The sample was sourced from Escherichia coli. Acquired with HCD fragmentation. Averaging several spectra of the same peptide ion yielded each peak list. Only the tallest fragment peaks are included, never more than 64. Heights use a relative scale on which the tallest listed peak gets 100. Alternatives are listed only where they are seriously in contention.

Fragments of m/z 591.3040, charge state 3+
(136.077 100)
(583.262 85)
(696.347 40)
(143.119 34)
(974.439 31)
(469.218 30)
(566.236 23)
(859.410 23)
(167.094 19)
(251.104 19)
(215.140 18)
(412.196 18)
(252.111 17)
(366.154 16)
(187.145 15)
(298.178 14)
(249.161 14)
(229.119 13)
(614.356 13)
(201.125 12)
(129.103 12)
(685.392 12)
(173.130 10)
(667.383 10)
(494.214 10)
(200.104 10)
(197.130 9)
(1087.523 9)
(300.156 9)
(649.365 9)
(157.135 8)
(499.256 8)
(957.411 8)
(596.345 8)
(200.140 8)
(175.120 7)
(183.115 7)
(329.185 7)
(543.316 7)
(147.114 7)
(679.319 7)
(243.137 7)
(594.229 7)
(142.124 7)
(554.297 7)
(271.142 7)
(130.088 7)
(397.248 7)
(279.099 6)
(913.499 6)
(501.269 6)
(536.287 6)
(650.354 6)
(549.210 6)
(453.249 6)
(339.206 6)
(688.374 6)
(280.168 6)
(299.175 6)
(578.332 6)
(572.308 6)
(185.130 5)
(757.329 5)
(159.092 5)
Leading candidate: ITTVQAAIDYINGH[Carbamidomethyl]QA
Match probability: 0.99
Modifications: carbamidomethylation on H14; Formula: C77H122N22O26; Calculated mass: 1770.8901 Da; Intensity explained: 74%; Bond coverage: 10 of 15; Protein: Acyl carrier protein (acpP, P0A6A8); Position in protein: 63-78; Species: Escherichia coli; Stretches of unproven order: I1-T2, T3-Q5, H14-A16
Fragment matches:
(136.077 100) = Imm-Y
(583.262 85) = y5
(696.347 40) = y6
(143.119 34) = unknown
(974.439 31) = y8
(469.218 30) = y4
(566.236 23) = y5-NH3
(859.410 23) = y7
(167.094 19) = unknown
(251.104 19) = internal DY-CO
(215.140 18) = b2
(412.196 18) = y3
(252.111 17) = internal GH[Carbamidomethyl]
(366.154 16) = internal NGH[Carbamidomethyl]
(187.145 15) = a2
(298.178 14) = b3-H2O
(249.161 14) = unknown
(229.119 13) = internal ID
(614.356 13) = b6
(201.125 12) = internal TV
(129.103 12) = unknown
(685.392 12) = b7
(173.130 10) = internal TV-CO
(667.383 10) = b7-H2O
(494.214 10) = internal NGH[Carbamidomethyl]Q
(200.104 10) = y2-H2O
(197.130 9) = b2-H2O
(1087.523 9) = y9
(300.156 9) = internal AID
(649.365 9) = unknown
(157.135 8) = internal AI-CO
(499.256 8) = unknown
(957.411 8) = y8-NH3
(596.345 8) = b6-H2O
(200.140 8) = unknown
(175.120 7) = unknown
(183.115 7) = internal TV-H2O
(329.185 7) = internal TVQ
(543.316 7) = b5
(147.114 7) = unknown
(679.319 7) = unknown
(243.137 7) = unknown
(594.229 7) = unknown
(142.124 7) = unknown
(554.297 7) = unknown
(271.142 7) = internal QAA
(130.088 7) = unknown
(397.248 7) = b4-H2O
(279.099 6) = internal DY
(913.499 6) = b9
(501.269 6) = unknown
(536.287 6) = unknown
(650.354 6) = unknown
(549.210 6) = unknown
(453.249 6) = unknown
(339.206 6) = unknown
(688.374 6) = unknown
(280.168 6) = unknown
(299.175 6) = internal VQA
(578.332 6) = unknown
(572.308 6) = unknown
(185.130 5) = internal AI
(757.329 5) = unknown
(159.092 5) = unknown